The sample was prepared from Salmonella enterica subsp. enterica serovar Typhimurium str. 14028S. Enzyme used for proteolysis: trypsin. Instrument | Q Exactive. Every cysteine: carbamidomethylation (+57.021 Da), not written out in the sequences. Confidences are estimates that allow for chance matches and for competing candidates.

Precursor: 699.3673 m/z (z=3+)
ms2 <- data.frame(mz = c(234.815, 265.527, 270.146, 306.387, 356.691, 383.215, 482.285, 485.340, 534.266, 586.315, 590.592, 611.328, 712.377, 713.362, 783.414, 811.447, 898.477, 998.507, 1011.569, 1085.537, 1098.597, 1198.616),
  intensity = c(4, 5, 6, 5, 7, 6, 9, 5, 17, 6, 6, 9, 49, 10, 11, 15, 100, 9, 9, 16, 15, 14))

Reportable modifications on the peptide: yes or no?
None.

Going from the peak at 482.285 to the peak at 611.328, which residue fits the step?
Delta = 129.043; match: glutamate (E) (residue mass 129.043).

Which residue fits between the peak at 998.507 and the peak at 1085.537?
A gap of 87.030 fits serine (S), residue mass 87.032.

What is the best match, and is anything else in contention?
VNDLRGQSQSISVTEVHAR
Estimated probability: 99%

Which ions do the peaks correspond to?
* 356.691 = y6++
* 383.215 = y3+
* 482.285 = y4+
* 534.266 = b10-H2O++
* 611.328 = y5+
* 712.377 = y6+
* 783.414 = b7+
* 811.447 = y7+
* 898.477 = y8+
* 998.507 = b9+
* 1011.569 = y9+
* 1085.537 = b10+
* 1098.597 = y10+
* 1198.616 = b11+

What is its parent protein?
Chaperone SurA (surA, Q7CR87, Salmonella typhimurium), residues 270 to 288 (shared; other genes: 4).

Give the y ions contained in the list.
y3, y4, y5, y6, y7, y8, y9 and y10.

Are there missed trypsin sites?
1: after R5.

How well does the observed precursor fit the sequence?
The error is +1.5 ppm, given a calculated m/z of 699.3663.